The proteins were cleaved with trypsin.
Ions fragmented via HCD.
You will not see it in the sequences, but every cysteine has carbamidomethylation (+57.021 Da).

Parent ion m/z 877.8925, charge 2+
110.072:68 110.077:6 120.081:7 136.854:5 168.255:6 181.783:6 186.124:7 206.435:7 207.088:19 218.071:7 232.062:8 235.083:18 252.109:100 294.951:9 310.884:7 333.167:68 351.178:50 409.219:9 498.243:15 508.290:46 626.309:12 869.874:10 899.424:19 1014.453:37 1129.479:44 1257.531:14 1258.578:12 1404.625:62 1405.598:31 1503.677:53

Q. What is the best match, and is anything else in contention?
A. HNVFQN[Deamidated]DEFDVFSR (confident, 99%)

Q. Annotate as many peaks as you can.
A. y3 = 409.22, y4 = 508.29, y7 = 899.42, y8 = 1014.45, y9 = 1129.48, y10 = 1257.53, y12 = 1503.68, b2 = 252.11, b3 = 351.18, b4 = 498.24, b5 = 626.31, b2-NH3 = 235.08, b3-H2O = 333.17, Imm-H = 110.07, Imm-F = 120.08

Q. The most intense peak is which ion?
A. At m/z 252.109 the ion is b2, which denotes the first 2 residues (HN), charge 1+.